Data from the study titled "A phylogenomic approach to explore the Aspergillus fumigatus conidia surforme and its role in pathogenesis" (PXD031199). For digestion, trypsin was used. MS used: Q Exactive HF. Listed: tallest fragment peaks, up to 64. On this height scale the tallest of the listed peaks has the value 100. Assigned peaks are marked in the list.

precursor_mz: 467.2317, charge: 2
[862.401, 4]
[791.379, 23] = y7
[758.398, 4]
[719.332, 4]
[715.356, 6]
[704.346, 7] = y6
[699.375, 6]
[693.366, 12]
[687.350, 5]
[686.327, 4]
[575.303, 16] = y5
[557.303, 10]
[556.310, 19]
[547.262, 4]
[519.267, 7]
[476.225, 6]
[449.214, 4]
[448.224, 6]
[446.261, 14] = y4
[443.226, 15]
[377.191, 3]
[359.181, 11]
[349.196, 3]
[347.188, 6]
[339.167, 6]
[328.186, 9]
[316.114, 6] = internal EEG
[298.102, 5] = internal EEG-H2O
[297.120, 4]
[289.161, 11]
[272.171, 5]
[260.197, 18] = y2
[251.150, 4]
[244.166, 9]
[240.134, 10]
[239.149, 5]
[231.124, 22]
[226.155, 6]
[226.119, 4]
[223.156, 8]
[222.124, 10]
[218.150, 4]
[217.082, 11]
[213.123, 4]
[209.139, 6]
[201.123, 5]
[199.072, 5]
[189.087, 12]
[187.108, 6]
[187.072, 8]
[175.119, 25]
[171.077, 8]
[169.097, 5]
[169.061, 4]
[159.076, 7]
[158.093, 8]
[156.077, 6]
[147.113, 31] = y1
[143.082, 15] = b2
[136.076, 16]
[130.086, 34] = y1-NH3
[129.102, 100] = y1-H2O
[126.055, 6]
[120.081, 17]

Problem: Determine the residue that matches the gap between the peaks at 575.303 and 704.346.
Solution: The spacing comes out at 129.043. That corresponds to glutamate (E), residue mass 129.043.

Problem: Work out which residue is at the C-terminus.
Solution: Lysine [K].

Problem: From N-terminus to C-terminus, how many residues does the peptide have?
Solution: Number of residues: 9.

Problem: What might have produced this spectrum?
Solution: AASEEGELK, probability 0.99

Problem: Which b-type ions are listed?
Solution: b2.

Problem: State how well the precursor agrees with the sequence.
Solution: m/z (calc) = 467.2298; error = +4.0 ppm.

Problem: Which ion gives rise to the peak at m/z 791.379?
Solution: The peak at m/z 791.379 is assigned to y7, which represents the last 7 residues (SEEGELK), charge 1+.

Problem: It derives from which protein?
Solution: Glyceraldehyde-3-phosphate dehydrogenase (IFM46972_04506, A0A8H3NNS8, Aspergillus udagawae), residues 303 to 311; the same sequence is also encoded elsewhere (other genes: 6).